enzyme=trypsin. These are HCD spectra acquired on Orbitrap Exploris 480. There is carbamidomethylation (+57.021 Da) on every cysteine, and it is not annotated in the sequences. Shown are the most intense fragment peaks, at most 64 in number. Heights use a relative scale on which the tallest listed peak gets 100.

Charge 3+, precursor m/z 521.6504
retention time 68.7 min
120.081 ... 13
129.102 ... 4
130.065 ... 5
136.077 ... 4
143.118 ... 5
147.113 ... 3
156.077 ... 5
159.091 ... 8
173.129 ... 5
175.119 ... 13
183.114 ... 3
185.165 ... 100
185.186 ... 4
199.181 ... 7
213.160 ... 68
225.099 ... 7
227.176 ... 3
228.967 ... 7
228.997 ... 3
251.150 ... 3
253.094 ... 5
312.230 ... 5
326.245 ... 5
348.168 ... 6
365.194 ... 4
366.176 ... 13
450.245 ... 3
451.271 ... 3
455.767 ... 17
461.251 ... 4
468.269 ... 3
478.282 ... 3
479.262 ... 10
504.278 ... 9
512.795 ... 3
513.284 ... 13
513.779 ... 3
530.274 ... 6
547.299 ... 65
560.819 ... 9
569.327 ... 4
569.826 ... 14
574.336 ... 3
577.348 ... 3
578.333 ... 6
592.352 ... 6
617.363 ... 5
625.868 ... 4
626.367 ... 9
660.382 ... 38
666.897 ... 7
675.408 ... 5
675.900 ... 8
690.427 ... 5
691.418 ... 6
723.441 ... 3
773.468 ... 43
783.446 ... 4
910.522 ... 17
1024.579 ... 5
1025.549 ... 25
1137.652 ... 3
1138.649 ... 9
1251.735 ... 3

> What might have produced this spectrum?
VLVLLN(deam)HLLPFQR
Conf.: 99%

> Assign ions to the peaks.
  120.08 immonium F
  175.12 y1
  185.17 a2
  199.18 internal LL-28
  213.16 b2
  225.10 internal N(deam)H-28
  227.18 internal LL
  251.15 internal HL
  253.09 internal N(deam)H
  312.23 b3
  326.25 internal LVL
  366.18 internal LN(deam)H
  450.25 y3
  455.77 y7^2
  479.26 internal LLN(deam)H
  513.28 y8^2
  530.27 y4-17
  547.30 y4
  569.83 y9^2
  626.37 y10^2
  660.38 y5
  675.90 y11^2
  773.47 y6
  910.52 y7
  1025.55 y8
  1138.65 y9
  1251.74 y10